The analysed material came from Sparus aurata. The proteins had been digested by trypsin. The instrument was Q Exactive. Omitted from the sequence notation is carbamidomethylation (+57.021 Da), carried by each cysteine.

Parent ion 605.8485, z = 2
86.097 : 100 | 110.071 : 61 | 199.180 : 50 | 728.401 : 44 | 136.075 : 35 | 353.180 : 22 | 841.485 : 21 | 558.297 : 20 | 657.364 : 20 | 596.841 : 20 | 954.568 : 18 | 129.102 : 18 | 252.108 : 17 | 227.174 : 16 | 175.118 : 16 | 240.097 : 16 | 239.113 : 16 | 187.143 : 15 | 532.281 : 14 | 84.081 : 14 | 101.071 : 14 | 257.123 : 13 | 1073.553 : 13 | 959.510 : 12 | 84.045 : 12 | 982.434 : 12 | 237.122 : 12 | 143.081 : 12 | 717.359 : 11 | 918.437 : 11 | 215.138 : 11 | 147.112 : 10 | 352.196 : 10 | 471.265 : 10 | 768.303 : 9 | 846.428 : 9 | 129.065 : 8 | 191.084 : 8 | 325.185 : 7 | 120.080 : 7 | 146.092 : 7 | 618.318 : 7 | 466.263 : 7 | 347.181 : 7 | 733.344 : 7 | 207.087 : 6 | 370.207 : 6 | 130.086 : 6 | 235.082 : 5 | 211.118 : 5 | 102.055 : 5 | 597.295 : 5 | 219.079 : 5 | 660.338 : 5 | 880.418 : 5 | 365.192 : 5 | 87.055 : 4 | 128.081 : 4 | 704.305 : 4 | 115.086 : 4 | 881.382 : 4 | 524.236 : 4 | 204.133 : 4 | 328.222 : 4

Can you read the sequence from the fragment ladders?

Neutral precursor mass: 1209.682 Da, from m/z 605.8485 at charge 2+.

y ions in order from the C-terminus, measured from water plus a proton (19.018):
y1 175.118: +156.100 = R
y? 471.265: +296.147 = an unread stretch
y? 558.297: +87.032 = S
y? 657.364: +99.067 = V
y? 728.401: +71.037 = A
y? 841.485: +113.084 = L/I
y? 954.568: +113.083 = L/I
Going from the last y ion to the whole peptide (MH+): 256.12 = maybe Q + Q

b ladder (N-terminus first), start = proton (1.007):
b2 257.123: +256.116 = maybe Q + Q
b3 370.207: +113.084 = L/I

From these steps alone: [256.116]LLAVS[296.147]R. Each L may be isoleucine.

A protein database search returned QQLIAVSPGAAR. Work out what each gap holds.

256.116 Da is QQ, whose residues add up to 256.117.
296.147 Da is PGAA, whose residues add up to 296.148.
Whole peptide: calculated 1209.683 Da, measured 1209.682.

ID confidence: high, 99%
Assignments: [(86.097, "Imm-L/I"), (199.180, "int(LI-CO)"), (728.401, "y8+"), (353.180, "b3-NH3+"), (841.485, "y9+"), (558.297, "y6+"), (657.364, "y7+"), (596.841, "precursor-H2O++"), (954.568, "y10+"), (227.174, "int(LI)"), (175.118, "y1+"), (240.097, "b2-NH3+"), (239.113, "b2-H2O+"), (101.071, "a1+"), (257.123, "b2+"), (84.045, "Imm-Q-NH3"), (143.081, "int(AA)"), (352.196, "b3-H2O+"), (471.265, "y5+"), (129.065, "int(GA)"), (466.263, "b4-NH3+"), (370.207, "b3+"), (115.086, "int(AA-CO)")]
Likely interfering peptide: HNLLDENLSR (2+, m/z 605.81): b2+ 252.108, b3+ 365.192, y5+ 618.318, y6+ 733.344, y7+ 846.428, y8+ 959.510, y9+ 1073.553